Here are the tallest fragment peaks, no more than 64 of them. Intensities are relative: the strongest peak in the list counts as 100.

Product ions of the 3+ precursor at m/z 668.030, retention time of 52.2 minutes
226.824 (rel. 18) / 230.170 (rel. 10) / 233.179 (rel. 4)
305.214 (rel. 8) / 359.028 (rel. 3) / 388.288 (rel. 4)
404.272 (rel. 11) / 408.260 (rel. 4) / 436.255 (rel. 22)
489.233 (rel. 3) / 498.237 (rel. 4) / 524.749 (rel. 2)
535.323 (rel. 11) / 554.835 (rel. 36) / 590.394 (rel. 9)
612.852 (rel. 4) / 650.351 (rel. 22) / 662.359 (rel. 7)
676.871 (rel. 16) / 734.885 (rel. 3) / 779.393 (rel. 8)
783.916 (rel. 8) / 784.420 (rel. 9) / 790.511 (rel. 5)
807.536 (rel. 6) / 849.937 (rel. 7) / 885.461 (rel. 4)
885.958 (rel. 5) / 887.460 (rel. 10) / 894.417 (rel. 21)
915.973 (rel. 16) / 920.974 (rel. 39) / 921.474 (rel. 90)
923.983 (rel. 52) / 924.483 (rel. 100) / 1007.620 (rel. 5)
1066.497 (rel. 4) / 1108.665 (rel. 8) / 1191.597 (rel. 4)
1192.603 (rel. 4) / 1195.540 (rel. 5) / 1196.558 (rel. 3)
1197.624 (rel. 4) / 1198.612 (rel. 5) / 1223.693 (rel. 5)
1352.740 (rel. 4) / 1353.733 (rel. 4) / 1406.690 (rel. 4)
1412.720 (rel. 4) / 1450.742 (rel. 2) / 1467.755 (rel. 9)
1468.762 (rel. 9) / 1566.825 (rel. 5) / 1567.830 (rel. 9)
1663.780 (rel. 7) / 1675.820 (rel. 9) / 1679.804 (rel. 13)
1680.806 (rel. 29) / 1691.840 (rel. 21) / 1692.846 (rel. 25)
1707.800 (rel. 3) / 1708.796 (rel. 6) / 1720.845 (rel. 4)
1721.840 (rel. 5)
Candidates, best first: {"(tmtpro)-MVDEDTAESIK(tmtpro)R": "99%"}
Intensity explained: 34% | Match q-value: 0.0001 | Species: Bdellovibrio bacteriovorus | Precursor neutral mass: 2001.068 Da
Fragment ions: 807.54 y_4; 404.27 y_4++; 1007.62 y_6 +AE; 1108.67 y_7 +T; 554.84 y_7++; 1223.69 y_8 +D; 1352.74 y_9 +E; 676.87 y_9++; 1467.76 y_10 +D; 1566.83 y_11 +V; 783.92 y_11++; 436.26 b_1 +(tmtpro)-M; 535.32 b_2 +V; 650.35 b_3 +D; 779.39 b_4 +E; 894.42 b_5 +D; 1066.50 b_7 +TA; 1195.54 b_8 +E; 590.39 y_2-NH3; 790.51 y_4-NH3; 1450.74 y_10-NH3; 408.26 a_1; 662.36 precursor-NH3+++; 305.21 cleaved tag; 784.42 y_11++ M+1; 1353.73 y_9 M+1; 1468.76 y_10 M+1; 1567.83 y_11 M+1

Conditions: Source organism: Bdellovibrio bacteriovorus HD100. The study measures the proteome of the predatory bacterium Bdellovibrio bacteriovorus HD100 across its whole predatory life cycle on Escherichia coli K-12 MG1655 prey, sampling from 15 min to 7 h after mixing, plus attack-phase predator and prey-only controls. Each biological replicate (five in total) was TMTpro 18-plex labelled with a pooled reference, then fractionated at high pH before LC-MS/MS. Sample details: strain: HD100 and K-12 MG1655; material: cell pellet; genotype: wild type; medium: Ca/HEPES buffer. The digest was prepared with trypsin. Spectrometer: Orbitrap Fusion Lumos.